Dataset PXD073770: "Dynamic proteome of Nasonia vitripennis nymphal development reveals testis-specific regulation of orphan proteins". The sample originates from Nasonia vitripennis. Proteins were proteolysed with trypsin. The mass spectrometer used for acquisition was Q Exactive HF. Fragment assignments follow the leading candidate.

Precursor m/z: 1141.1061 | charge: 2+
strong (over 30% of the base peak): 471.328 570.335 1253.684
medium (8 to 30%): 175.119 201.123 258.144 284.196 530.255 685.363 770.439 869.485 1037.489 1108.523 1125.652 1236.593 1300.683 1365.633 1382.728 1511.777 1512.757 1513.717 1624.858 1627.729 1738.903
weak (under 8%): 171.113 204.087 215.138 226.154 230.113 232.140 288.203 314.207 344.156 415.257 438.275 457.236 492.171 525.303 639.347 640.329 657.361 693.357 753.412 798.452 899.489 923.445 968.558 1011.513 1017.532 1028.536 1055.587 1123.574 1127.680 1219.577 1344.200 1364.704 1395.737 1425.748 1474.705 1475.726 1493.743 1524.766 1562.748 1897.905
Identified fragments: 175.119 [y1], 232.140 [y2], 570.335 [y5], 685.363 [y6], 798.452 [y7], 869.485 [y8], 968.558 [y9], 1055.587 [y10], 1253.684 [y12], 1382.728 [y13], 1511.777 [y14], 1624.858 [y15], 1738.903 [y16], 201.123 [b2], 314.207 [b3], 415.257 [b4], 657.361 [b6], 770.439 [b7], 899.489 [b8], 1028.536 [b9], 1364.704 [y13-H2O], 1493.743 [y14-H2O], 525.303 [b5-H2O], 639.347 [b6-H2O], 640.329 [b6-NH3], 753.412 [b7-NH3], 1011.513 [b9-NH3], 171.113 [int(VA)], 215.138 [int(IT)], 230.113 [int(TQ)], 258.144 [int(SVA)], 284.196 [int(VAL)], 344.156 [int(TQN)]
Peptide candidates:
* SLITQNLEEPTSVALDPQLGR - 0.99
Monoisotopic mass: 2280.1961 Da; Precursor error: +0.7 ppm; Explained intensity: 61%; Bonds covered: 16 of 20; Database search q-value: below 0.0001; Protein: EGF-like domain-containing protein (A0A7M7PZD4); Species: Nasonia vitripennis; Neutral mass: 2280.198 Da